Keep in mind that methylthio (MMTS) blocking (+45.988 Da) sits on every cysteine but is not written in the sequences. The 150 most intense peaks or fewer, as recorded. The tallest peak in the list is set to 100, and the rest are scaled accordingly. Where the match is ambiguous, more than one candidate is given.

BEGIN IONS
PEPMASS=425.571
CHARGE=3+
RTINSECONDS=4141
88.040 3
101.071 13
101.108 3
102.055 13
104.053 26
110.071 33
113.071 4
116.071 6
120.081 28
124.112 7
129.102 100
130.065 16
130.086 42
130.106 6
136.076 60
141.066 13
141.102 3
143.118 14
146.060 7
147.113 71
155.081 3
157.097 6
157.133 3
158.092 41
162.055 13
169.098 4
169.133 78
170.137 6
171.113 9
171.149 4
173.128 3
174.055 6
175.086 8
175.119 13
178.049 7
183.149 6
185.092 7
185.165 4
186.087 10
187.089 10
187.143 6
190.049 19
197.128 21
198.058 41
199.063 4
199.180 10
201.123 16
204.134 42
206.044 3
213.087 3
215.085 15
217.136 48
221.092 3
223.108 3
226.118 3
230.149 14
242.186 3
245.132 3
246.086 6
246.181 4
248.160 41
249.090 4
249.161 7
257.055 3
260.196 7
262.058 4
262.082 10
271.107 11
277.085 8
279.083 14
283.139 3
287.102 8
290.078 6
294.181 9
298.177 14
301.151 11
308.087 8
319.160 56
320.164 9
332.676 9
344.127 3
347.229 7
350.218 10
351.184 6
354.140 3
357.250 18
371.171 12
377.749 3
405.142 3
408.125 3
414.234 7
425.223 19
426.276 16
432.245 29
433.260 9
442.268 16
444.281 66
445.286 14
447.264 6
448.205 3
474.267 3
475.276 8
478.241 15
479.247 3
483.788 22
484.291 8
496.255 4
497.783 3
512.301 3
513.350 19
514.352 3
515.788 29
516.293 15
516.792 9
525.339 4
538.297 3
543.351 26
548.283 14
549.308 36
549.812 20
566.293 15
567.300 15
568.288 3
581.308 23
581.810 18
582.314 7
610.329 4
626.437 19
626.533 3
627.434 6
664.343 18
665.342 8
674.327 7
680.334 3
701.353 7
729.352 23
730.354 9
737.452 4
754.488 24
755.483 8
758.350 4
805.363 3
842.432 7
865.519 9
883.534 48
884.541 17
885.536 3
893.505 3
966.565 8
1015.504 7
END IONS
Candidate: IMM[Oxidation]EQLRPLK
Confidence: very strong, 99%
Next best: n/a
Elemental formula: C55H99N15O15S2; Calculated mass: 1273.6886 Da; Share of listed intensity explained: 35%; Backbone bonds with an ion: 9 of 9; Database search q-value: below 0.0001; Protein: Protein GCN20 (GCN20, P43535); Species: Saccharomyces cerevisiae
What each peak is: 101.07 [immonium Q]; 101.11 [immonium K]; 102.06 [immonium E]; 104.05 [immonium M]; 129.10 [y1-H2O]; 130.09 [y1-NH3]; 130.11 [y1-H2O 13C]; 147.11 [y1]; 217.14 [a2]; 242.19 [y2-H2O]; 245.13 [b2]; 260.20 [y2]; 357.25 [y3]; 377.75 [y6++]; 405.14 [internal M[Oxidation]EQ]; 408.13 [internal MM[Oxidation]E]; 442.27 [y7++]; 483.79 [y8-CH4SO++]; 484.29 [y8-CH4SO++ 13C]; 513.35 [y4]; 514.35 [y4 13C]; 515.79 [y8++]; 516.29 [y8++ 13C]; 516.79 [y8++ 13C2]; 549.31 [y9-CH4SO++]; 549.81 [y9-CH4SO++ 13C]; 581.31 [y9++]; 581.81 [y9++ 13C]; 582.31 [y9++ 13C2]; 626.44 [y5]; 754.49 [y6]; 865.52 [y7-H2O]; 883.53 [y7]; 884.54 [y7 13C]; 966.57 [y8-CH4SO]; 1015.50 [b8]

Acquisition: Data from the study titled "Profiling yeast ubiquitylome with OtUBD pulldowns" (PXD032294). Source species: Saccharomyces cerevisiae. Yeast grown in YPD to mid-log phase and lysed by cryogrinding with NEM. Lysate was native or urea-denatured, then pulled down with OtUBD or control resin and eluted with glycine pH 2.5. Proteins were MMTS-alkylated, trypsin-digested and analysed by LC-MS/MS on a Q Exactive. Digest: trypsin. Which instrument? Q Exactive.